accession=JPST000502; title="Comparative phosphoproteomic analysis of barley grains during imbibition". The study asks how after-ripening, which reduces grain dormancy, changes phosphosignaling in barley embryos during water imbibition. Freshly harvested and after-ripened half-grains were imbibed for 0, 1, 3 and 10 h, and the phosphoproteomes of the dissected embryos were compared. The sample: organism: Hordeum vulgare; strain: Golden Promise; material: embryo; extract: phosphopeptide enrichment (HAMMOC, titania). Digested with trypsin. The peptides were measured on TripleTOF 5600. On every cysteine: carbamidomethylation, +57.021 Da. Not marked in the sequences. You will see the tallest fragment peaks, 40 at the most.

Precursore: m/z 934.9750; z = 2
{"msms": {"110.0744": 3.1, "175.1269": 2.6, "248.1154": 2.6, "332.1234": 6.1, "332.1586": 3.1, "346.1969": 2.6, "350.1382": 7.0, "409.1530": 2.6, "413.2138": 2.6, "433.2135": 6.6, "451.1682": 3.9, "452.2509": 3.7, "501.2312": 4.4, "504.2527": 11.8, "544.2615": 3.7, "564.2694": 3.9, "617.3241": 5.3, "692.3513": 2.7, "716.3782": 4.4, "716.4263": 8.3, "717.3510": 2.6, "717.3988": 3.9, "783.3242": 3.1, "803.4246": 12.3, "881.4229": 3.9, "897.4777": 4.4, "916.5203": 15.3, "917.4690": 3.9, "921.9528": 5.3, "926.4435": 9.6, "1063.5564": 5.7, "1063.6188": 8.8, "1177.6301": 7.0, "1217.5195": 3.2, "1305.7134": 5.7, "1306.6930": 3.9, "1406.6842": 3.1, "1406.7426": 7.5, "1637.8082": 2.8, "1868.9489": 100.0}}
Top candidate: FSDITQNFLSVLASNGR
Estimated confidence: high
Modifications: none; Explained intensity: 61%; Bonds covered: 9 of 16; Residues the ladder does not order: F1-D3, N7-F8, S10-L12, S14-N15, G16-R17
Marked peaks: 332.1234 = b3-H2O | 350.1382 = b3 | 433.2135 = y4 | 504.2527 = y5 | 564.2694 = b5 | 803.4246 = y8 | 916.5203 = y9 | 1177.6301 = y11 | 1305.7134 = y12 | 1406.7426 = y13 | 1637.8082 = b15 | 1868.9489 = parent